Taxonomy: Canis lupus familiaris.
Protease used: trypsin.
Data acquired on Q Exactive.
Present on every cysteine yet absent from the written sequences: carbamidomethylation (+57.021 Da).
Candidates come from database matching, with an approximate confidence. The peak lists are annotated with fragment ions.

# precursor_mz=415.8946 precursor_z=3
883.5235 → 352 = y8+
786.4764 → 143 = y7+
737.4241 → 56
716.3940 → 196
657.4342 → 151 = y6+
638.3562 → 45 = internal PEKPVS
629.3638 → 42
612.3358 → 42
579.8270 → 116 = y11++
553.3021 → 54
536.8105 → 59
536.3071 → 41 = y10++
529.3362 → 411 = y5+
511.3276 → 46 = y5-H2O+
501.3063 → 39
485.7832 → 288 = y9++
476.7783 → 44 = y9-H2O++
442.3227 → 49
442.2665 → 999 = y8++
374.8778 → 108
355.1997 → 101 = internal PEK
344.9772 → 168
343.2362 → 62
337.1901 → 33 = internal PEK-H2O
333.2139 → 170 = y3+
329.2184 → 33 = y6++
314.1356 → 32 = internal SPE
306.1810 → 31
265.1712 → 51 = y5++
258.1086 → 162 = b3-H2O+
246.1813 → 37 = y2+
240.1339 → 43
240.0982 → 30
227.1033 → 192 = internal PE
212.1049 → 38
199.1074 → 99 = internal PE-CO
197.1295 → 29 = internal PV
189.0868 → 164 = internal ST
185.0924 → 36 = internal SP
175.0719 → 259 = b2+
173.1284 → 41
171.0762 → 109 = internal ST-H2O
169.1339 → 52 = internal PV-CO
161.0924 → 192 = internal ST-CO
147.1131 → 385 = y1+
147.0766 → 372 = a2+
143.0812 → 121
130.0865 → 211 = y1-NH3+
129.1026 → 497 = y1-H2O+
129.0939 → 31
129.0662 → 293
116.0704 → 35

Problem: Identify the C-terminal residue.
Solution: Residue: lysine (K).

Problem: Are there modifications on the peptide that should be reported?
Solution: No reportable modification.

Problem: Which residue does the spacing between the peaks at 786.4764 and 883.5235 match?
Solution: Here the gap is 97.0471, a match for proline (P) with its residue mass of 97.0528.

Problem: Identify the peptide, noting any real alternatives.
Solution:
1. SSTSPEKPVSVK (high)

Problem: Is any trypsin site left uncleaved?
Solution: Missed cleavages: none.